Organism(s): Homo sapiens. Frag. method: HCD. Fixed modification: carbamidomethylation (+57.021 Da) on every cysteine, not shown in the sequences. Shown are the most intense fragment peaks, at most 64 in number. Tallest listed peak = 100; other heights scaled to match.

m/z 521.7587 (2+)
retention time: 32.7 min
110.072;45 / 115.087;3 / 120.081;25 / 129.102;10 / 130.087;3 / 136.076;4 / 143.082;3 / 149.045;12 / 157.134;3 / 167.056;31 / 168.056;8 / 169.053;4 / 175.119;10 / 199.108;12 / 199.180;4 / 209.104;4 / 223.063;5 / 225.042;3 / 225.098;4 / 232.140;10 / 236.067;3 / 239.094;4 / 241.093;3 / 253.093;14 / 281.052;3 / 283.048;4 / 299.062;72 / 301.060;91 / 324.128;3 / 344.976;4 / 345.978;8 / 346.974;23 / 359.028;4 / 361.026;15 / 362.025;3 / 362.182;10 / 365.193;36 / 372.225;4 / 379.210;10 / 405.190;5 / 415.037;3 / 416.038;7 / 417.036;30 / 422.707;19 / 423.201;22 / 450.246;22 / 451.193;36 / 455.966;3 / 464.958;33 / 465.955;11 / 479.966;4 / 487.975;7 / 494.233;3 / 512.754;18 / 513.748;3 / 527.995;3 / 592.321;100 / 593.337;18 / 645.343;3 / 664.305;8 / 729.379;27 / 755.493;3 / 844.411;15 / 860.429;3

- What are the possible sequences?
  1) [Acetyl]-GVDHAAAFGR | near certain

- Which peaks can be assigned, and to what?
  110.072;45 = imm H / 115.087;3 = internal AA-28 / 120.081;25 = imm F / 129.102;10 = ? / 130.087;3 = ? / 136.076;4 = ? / 143.082;3 = internal AA / 149.045;12 = ? / 157.134;3 = ? / 167.056;31 = ? / 168.056;8 = ? / 169.053;4 = ? / 175.119;10 = y1 / 199.108;12 = b2 / 199.180;4 = ? / 209.104;4 = internal HA / 223.063;5 = ? / 225.042;3 = ? / 225.098;4 = internal DH-28 / 232.140;10 = y2 / 236.067;3 = ? / 239.094;4 = ? / 241.093;3 = ? / 253.093;14 = internal DH / 281.052;3 = ? / 283.048;4 = ? / 299.062;72 = ? / 301.060;91 = ? / 324.128;3 = internal DHA / 344.976;4 = ? / 345.978;8 = ? / 346.974;23 = ? / 359.028;4 = ? / 361.026;15 = ? / 362.025;3 = ? / 362.182;10 = y3-17 / 365.193;36 = y7^2+ / 372.225;4 = ? / 379.210;10 = y3 / 405.190;5 = ? / 415.037;3 = ? / 416.038;7 = ? / 417.036;30 = ? / 422.707;19 = y8^2+ / 423.201;22 = a4 / 450.246;22 = y4 / 451.193;36 = b4 / 455.966;3 = ? / 464.958;33 = ? / 465.955;11 = ? / 479.966;4 = ? / 487.975;7 = ? / 494.233;3 = ? / 512.754;18 = prec-18^2+ / 513.748;3 = ? / 527.995;3 = ? / 592.321;100 = y6 / 593.337;18 = ? / 645.343;3 = ? / 664.305;8 = b7 / 729.379;27 = y7 / 755.493;3 = ? / 844.411;15 = y8 / 860.429;3 = ?